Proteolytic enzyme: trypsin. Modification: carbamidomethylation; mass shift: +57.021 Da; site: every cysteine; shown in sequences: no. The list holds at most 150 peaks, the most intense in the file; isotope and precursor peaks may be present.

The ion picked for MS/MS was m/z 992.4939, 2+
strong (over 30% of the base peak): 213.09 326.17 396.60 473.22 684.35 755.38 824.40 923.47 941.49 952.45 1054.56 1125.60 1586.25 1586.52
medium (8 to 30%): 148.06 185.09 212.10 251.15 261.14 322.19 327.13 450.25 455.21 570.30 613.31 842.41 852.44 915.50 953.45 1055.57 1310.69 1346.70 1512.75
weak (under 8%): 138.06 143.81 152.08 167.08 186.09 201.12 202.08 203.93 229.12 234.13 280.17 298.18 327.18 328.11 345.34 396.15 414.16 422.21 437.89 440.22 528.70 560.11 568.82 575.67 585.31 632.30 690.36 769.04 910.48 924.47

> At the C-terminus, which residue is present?
Glutamate, symbol E.

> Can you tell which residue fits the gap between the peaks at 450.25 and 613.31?
Subtraction gives 163.06, which matches the residue mass of tyrosine (Y) (163.06).

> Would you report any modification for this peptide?
Negative.

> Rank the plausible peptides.
IHAQYAASVLAGQSNPDIE [99%]

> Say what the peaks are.
148.06 -> y1; 261.14 -> y2; 473.22 -> y4; 251.15 -> b2; 322.19 -> b3; 450.25 -> b4; 613.31 -> b5; 684.35 -> b6; 755.38 -> b7; 842.41 -> b8; 941.49 -> b9; 1054.56 -> b10; 1125.60 -> b11; 1310.69 -> b13; 455.21 -> y4-H2O; 824.40 -> b8-H2O; 923.47 -> b9-H2O; 690.36 -> b14-H2O++; 585.31 -> a5; 185.09 -> internal PD-CO; 186.09 -> internal GQ; 201.12 -> internal DI-CO; 202.08 -> internal SN; 212.10 -> internal NP; 213.09 -> internal PD; 229.12 -> internal DI; 326.17 -> internal PDI; 327.13 -> internal NPD; 414.16 -> internal SNPD; 440.22 -> internal NPDI; 327.18 -> internal PDI isotope; 924.47 -> b9-H2O isotope; 1055.57 -> b10 isotope

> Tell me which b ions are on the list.
b2, b3, b4, b5, b6, b7, b8, b9, b10, b11 and b13.